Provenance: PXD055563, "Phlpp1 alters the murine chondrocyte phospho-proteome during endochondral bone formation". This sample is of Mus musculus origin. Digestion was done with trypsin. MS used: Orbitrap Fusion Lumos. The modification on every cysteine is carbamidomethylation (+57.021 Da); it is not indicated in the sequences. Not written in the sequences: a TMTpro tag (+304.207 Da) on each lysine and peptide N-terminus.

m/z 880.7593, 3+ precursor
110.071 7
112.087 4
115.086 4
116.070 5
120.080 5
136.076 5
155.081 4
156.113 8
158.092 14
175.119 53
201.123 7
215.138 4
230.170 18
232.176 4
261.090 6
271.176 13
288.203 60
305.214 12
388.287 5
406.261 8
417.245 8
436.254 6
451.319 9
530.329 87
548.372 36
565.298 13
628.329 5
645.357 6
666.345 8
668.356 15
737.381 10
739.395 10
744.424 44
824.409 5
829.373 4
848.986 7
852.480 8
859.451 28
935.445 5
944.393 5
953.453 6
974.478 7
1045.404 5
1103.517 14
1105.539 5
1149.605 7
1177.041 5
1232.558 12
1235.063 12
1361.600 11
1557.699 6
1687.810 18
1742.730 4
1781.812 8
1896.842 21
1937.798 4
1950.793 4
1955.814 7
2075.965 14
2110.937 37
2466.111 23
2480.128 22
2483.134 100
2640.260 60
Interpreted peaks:
175.119 y1
288.203 y2
417.245 y3
530.329 y4
645.357 y5
744.424 y6
859.451 y7
974.478 y8
1103.517 y9
1232.558 y10
1361.600 y11
1687.810 y14
2075.965 y18
436.254 b1
565.298 b2
666.345 b3
737.381 b4
824.409 b5
953.453 b6
1781.812 b13
1896.842 b14
2110.937 b16
1177.041 b18^2+
158.092 y1-NH3
271.176 y2-NH3
628.329 y5-NH3
1557.699 y13-NH3
935.445 b6-H2O
2640.260 precursor
112.087 R-NH3 immonium
305.214 cleaved tag
Sequences that fit:
* METASELGREEEDDVDLELR, probability 0.99
Calculated mass: 2639.2557 Da
Matched intensity: 62%
Bonds covered: 17 of 19
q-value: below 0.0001
Source protein: Pre-mRNA-splicing factor SYF1 (Xab2, Q9DCD2)
Location: 311-330
Taxon: Mus musculus
Precursor neutral mass: 2639.256 Da
Order not shown by the fragments: L7-R9